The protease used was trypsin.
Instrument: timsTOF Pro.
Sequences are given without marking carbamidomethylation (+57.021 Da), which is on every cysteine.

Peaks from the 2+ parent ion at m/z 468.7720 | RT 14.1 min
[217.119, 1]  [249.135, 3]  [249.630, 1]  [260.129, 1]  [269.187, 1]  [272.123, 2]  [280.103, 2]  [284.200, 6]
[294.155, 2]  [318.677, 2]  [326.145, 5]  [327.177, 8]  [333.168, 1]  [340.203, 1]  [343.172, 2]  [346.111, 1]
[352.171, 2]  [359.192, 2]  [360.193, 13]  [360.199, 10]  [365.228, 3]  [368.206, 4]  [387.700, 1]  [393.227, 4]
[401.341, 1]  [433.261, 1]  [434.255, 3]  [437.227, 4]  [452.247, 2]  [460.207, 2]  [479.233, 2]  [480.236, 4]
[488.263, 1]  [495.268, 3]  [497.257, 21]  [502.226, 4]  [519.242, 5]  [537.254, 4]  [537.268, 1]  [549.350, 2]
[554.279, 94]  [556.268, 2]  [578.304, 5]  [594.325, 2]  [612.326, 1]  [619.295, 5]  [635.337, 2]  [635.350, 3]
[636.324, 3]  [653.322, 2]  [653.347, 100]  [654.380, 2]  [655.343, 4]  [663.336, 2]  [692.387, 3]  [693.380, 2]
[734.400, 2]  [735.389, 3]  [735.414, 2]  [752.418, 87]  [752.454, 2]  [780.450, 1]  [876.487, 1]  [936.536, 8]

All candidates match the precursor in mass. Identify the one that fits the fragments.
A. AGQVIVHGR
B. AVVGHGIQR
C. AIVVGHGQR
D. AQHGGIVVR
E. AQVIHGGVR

Option C: AIVVGHGQR. The number of matched b and y ions is 1 for A, 1 for B, 9 for C, 1 for D and 1 for E.

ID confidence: 0.99
Peak identities: y6 at 653.35, y5 at 554.28, y7 at 752.42, y4 at 497.26, y3 at 360.20, y6^2 at 327.18, precursor at 936.54, b3 at 284.20, internal VVGH at 393.23, y4-NH3 at 480.24, y5-NH3 at 537.25, y6-NH3 at 636.32, y4^2 at 249.14, y7-NH3 at 735.39, y3-NH3 at 343.17, internal VGH at 294.16, y8^2 at 433.26